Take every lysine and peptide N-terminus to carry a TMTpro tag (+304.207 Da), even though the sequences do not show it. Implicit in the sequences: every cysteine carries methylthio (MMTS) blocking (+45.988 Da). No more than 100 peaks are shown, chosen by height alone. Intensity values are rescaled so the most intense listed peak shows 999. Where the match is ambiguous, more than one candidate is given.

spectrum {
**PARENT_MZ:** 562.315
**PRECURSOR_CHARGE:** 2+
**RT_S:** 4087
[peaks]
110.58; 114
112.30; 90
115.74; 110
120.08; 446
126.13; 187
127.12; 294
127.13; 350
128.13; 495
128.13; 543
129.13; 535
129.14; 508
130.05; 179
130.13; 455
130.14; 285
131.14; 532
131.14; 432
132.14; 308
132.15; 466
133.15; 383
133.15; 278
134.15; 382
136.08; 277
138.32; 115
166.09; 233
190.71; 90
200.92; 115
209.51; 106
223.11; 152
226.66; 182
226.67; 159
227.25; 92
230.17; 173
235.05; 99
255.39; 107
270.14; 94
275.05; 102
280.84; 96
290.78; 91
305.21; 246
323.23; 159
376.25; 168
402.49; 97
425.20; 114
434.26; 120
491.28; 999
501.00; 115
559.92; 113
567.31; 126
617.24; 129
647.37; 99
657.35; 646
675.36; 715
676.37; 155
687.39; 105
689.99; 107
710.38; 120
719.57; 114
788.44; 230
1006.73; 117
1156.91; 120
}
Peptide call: ADPSLLGF
Chance of being right: 0.99
Modified residues: only the fixed ones; Elemental formula: C46[13C]7H83N9[15N]2O15; Calculated mass: 1122.6246 Da; Cleavages seen: 6 of 7; Peptide ends: one end was not made by the enzyme; Residues the ladder does not order: P3-S4
Peak assignments: imm. F (120.08), tag reporter (126.13), tag reporter (127.12), tag reporter (127.13), tag reporter (128.13), tag reporter (128.13), tag reporter (129.13), tag reporter (129.14), tag reporter (130.13), tag reporter (130.14), tag reporter (131.14), tag reporter (131.14), tag reporter (132.14), tag reporter (132.15), tag reporter (133.15), tag reporter (133.15), tag reporter (134.15), y_1 (166.09), y_2 (223.11), whole tag (305.21), b_1 (376.25), b_2 (491.28), a_4 (647.37), b_4-H2O (657.35), b_4 (675.36), b_4 iso1 (676.37), b_5 (788.44)

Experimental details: The origin of the sample is Homo sapiens. The proteins were cleaved with trypsin. Fragmentation: HCD; instrument: Orbitrap Exploris 480.